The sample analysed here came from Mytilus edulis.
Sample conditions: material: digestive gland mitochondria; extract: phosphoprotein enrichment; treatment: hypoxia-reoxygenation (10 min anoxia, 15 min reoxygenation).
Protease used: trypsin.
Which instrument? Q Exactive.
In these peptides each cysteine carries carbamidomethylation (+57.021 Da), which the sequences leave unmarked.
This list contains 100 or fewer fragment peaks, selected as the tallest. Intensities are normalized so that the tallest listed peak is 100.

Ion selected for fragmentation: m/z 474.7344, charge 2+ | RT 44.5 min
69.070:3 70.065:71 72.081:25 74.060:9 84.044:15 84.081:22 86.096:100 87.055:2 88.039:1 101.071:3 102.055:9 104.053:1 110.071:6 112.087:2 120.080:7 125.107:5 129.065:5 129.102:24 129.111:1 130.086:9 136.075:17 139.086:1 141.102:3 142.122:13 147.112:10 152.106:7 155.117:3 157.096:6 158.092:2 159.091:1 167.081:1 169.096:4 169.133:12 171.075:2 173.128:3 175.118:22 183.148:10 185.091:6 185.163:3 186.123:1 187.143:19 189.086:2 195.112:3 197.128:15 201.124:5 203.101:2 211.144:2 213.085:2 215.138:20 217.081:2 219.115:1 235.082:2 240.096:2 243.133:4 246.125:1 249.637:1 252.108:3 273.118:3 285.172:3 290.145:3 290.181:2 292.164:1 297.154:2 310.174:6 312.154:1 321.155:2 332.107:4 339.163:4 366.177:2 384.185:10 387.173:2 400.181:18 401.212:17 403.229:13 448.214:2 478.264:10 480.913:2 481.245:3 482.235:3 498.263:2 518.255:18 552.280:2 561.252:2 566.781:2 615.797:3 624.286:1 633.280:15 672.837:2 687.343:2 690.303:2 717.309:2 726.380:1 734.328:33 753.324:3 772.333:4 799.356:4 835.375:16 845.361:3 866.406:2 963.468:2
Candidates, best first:
1. LTTDDIDR: very strong, 99%
Mods: none | Chemical formula: C38H65N11O17 | Precursor error: -1.8 ppm | Explained intensity: 39% | Cleavages seen: 7 of 7 | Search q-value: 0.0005 | Protein match: Calretinin,Secretagogin,Calbindin,Calbindin-32 (MEDL_10893, A0A8S3QH27) | Protein positions: 228-235 | Organism: Mytilus edulis | Observed mass: 947.454 Da
Identified fragments:
T immonium 74.060
L/I immonium 86.096
D immonium 88.039
R-NH3 immonium 112.087
R immonium 129.111
y1-NH3 158.092
y1 175.118
a2 187.143
b2-H2O 197.128
b2 215.138
y2-NH3 273.118
y2 290.145
int(TDD) 332.107
y3 403.229
y4 518.255
y5 633.280
y6-NH3 717.309
y6 734.328
y7 835.375